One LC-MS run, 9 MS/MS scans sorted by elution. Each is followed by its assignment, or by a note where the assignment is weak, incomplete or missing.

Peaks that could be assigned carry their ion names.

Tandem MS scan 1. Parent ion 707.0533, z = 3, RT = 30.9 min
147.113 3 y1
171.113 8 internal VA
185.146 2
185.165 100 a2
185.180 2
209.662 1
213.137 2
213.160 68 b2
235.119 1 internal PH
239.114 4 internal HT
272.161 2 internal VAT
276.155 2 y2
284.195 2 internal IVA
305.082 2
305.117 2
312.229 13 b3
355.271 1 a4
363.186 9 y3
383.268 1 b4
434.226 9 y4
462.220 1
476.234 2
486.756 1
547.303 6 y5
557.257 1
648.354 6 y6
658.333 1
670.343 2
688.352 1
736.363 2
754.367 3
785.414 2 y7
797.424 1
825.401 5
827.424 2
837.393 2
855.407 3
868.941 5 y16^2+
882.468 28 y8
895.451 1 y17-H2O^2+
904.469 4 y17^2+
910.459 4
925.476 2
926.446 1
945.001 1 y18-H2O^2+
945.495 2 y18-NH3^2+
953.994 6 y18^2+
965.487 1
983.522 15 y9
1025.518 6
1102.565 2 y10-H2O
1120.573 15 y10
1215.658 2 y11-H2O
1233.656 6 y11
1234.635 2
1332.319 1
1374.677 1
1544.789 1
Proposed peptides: {"VIVATS(fo)SSLLHTPHTLASEK": "25%", "VIVATSS(fo)SLLHTPHTLASEK": "25%", "VIVATSSS(fo)LLHTPHTLASEK": "25%", "VIVAT(fo)SSSLLHTPHTLASEK": "10%"}
Localization is not certain.

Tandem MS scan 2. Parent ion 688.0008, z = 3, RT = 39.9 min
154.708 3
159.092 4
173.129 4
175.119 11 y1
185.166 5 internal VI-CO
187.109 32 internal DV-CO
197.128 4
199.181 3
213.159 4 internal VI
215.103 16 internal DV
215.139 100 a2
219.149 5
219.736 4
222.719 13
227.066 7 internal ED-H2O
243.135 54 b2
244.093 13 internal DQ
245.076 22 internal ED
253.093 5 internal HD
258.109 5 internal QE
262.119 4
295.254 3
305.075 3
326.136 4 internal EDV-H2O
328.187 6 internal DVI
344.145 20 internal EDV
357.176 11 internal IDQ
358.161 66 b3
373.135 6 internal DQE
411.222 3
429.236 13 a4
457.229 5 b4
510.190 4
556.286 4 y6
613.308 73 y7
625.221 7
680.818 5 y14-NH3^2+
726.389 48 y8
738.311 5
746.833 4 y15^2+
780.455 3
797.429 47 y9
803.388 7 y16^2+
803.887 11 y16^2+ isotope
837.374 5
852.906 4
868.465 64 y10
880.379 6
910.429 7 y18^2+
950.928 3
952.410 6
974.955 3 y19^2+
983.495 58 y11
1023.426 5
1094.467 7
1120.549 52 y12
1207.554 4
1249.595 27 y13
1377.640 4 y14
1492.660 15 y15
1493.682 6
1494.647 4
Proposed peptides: {"IEDVIDQEHDAALGN(-nh3)GGLGR": "70%", "other": "30%"}

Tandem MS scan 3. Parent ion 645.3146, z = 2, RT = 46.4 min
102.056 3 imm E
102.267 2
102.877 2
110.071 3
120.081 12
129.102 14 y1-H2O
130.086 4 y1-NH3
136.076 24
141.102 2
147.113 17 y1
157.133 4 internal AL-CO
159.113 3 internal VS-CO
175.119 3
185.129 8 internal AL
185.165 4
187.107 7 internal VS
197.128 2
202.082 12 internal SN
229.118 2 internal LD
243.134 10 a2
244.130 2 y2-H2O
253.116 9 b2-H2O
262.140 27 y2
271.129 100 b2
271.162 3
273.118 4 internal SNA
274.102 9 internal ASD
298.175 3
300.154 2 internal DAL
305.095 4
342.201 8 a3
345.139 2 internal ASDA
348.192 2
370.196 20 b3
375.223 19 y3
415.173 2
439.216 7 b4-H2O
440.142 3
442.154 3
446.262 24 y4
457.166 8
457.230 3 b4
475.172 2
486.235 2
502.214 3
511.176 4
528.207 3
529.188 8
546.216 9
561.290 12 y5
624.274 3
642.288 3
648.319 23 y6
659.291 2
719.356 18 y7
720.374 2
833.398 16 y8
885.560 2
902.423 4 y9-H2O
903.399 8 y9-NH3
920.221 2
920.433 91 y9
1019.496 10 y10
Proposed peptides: {"(fo)-ELVSNASDALDK": "85%", "other": "15%"}

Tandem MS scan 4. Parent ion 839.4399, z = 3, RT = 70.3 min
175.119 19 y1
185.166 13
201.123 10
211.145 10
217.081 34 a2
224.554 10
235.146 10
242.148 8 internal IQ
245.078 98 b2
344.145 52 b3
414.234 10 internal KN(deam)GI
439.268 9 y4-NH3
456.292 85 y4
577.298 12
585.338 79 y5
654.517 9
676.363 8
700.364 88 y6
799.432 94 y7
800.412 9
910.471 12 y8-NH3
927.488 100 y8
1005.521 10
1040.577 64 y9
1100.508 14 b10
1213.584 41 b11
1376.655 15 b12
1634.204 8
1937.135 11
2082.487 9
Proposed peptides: {"DEVVDLEKN(deam)GIYVIQVDEPALR as its M+1 isotope": "90%"}

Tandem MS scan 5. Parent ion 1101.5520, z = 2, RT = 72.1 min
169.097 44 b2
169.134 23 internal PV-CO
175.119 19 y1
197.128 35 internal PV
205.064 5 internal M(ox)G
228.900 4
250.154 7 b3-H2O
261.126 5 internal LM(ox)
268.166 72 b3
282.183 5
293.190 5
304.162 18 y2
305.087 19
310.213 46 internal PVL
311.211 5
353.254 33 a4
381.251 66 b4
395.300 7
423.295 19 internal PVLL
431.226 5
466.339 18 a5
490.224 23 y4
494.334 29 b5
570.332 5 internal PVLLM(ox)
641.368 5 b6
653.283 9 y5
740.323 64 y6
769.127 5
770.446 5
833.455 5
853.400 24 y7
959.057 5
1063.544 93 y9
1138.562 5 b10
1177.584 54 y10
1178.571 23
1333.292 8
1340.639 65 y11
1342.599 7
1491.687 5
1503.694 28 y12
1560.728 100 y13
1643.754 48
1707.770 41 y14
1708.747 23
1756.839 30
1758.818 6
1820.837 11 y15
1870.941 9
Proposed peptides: {"APVLLM(ox)GYYNPLLSYGEER as its M+1 isotope": "99%"}

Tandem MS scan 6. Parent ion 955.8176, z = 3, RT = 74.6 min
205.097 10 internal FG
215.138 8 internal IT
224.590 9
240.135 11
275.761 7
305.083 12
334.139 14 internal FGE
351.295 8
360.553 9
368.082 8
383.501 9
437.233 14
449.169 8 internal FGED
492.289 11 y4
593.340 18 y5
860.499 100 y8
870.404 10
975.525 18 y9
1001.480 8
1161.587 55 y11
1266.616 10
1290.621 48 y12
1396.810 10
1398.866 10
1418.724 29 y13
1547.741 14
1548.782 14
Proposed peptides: {"SVFGEDALANLSIEKEGEDGPITGFLR as its M+1 isotope": "70%", "SVFGEDALAN(deam)LSIEKEGEDGPITGFLR": "20%"}
Either deamidation, or the instrument picked a heavier isotope.

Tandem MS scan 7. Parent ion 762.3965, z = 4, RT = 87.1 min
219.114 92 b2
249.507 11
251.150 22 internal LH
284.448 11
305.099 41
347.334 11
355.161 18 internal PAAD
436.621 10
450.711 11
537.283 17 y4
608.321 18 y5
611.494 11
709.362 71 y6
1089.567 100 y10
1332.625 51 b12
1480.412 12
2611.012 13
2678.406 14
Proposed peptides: {"AFLPAADC(cam)LLEMM(ox)ILHLPSPVTAQAYR as its M+2 isotope": "30%", "AFLPAADC(cam)LLEM(ox)MILHLPSPVTAQAYR as its M+2 isotope": "30%", "other": "40%"}
Localization is not certain.

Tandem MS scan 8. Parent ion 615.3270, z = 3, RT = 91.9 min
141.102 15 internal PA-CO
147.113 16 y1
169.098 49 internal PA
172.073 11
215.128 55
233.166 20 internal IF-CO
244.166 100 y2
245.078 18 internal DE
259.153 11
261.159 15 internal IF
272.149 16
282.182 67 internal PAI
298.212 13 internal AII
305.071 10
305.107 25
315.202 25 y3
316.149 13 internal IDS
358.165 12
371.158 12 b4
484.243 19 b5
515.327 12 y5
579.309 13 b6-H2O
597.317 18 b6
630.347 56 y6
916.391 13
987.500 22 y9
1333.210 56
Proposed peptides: {"N(deam)SPAIIFIDEIDSIAPK": "95%"}

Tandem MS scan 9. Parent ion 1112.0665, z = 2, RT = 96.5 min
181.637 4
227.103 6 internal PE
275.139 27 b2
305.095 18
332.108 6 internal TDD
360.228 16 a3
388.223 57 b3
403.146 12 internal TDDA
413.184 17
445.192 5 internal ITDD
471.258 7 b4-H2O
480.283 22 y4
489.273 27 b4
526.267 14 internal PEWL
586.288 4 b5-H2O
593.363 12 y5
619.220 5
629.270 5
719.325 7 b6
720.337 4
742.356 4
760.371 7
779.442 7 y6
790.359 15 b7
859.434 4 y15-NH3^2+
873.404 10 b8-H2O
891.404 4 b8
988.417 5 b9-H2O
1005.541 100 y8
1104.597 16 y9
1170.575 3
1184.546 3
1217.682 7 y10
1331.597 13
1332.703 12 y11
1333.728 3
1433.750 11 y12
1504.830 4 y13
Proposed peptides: {"(fo)-VFITDDATDLVPEWLSFVK": "90%"}

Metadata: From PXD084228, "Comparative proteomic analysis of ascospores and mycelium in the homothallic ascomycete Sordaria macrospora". Sample species: Sordaria macrospora. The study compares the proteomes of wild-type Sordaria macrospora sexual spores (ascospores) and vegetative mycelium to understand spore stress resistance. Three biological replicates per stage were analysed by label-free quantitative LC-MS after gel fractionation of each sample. Recorded for this sample: genotype: wild type; medium: SWG medium. Protease for the digest: trypsin. Mass spectrometer Q Exactive HF, fragmentation HCD.